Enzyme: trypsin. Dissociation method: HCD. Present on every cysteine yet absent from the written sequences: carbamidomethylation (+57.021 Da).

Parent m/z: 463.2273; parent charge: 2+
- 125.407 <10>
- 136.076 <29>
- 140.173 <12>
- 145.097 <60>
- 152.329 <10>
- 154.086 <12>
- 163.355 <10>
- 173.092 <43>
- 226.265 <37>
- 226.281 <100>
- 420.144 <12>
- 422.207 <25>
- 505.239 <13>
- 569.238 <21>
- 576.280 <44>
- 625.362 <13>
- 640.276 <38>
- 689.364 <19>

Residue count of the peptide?
Residues: 9.

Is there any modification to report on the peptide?
Yes, the peptide has oxidation on M5 and oxidation on M7.

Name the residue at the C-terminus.
K, that is, lysine.

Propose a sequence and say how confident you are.
TAIAM(+15.99)GM(+15.99)AK, 0.99

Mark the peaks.
422.207 = y(4) | 569.238 = y(5) | 640.276 = y(6) | 173.092 = b(2) | 576.280 = y(6)-CH4SO | 689.364 = y(7)-CH4SO | 145.097 = a(2)

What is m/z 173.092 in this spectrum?
Peak at m/z 173.092, assigned b(2): the first 2 residues (TA), charge 1+.

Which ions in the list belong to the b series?
b2.